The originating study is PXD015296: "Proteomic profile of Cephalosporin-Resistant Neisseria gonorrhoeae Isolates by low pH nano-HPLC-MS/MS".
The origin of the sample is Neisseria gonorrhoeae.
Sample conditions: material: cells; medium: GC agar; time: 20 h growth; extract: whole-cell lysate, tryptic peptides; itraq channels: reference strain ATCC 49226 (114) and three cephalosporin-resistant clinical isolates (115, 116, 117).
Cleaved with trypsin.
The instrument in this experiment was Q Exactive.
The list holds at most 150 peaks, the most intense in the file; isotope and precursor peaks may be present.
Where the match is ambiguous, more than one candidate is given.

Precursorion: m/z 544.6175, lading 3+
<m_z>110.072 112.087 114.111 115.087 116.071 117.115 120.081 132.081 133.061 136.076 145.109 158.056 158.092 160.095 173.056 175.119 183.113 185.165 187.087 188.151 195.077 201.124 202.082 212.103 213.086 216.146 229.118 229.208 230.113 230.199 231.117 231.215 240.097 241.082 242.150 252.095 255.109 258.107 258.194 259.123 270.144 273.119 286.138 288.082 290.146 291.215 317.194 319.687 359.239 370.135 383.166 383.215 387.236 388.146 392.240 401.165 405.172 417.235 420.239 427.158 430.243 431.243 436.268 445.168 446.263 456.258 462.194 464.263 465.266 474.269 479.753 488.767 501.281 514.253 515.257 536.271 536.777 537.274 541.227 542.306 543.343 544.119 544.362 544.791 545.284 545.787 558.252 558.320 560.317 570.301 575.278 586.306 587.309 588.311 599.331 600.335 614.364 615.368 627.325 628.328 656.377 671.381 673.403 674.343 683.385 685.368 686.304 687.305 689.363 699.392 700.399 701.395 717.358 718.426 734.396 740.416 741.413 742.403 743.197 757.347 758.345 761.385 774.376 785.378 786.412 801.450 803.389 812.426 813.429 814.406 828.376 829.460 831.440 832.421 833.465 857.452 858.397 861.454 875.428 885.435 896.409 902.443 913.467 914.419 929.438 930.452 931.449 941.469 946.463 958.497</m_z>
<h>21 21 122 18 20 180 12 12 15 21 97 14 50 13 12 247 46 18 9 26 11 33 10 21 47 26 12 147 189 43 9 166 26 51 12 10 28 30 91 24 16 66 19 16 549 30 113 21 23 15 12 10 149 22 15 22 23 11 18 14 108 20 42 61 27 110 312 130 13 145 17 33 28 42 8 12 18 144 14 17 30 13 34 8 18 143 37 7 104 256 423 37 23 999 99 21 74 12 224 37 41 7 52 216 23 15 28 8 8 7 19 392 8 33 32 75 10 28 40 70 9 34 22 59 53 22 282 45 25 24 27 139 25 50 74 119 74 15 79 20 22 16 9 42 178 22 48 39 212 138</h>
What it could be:
1) [+144.1021]-LESNLQEVLGDDR (99%)
Formula: C65[13C]3H114N19[15N]O26
Monoisotopic mass: 1630.8284 Da
Precursor error: +1.4 ppm
Backbone bonds with an ion: 12 of 12
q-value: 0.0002
Neutral mass: 1630.831 Da
Stretches of unproven order: none
Peaks accounted for: 588.311 b4, 290.146 y2, 575.278 y5, 701.395 b5, 462.194 y4, 803.389 y7, 570.301 b4-H2O, 175.119 y1, 674.343 y6, 230.113 int(QE-CO), 117.115 reporter, 387.236 b2, 474.269 b3, 829.460 b6, 958.497 b7, 114.111 reporter, 456.258 b3-H2O, 560.317 a4, 145.109 tag ion, 258.194 b1, 273.119 y2-NH3, 445.168 y4-NH3, 785.378 y7-H2O, 673.403 a5, 158.092 y1-NH3, 931.449 y8, 812.426 b6-NH3, 230.199 a1, 914.419 y8-NH3, 514.253 y9-NH3^2, 941.469 b7-NH3, 558.252 y5-NH3, 201.124 int(EV-CO), 258.107 int(QE), 240.097 int(QE-H2O), 813.429 b6-NH3 13C, 405.172 y3, 683.385 b5-H2O, 359.239 a2, 388.146 y3-NH3, 401.165 int(LGDD), 112.087 imm. R-NH3, 286.138 int(LGD), 288.082 int(GDD), 173.056 int(GD), 229.118 int(EV), 242.150 int(LQ), 202.082 int(SN), 231.117 int(QE-CO) 13C
Probably co-isolated: [+144.1021]-IGDLAWAAGDMHAR (3+), giving 383.215 y3, 430.243 b3, 614.364 b5, 686.304 y6, 828.376 y8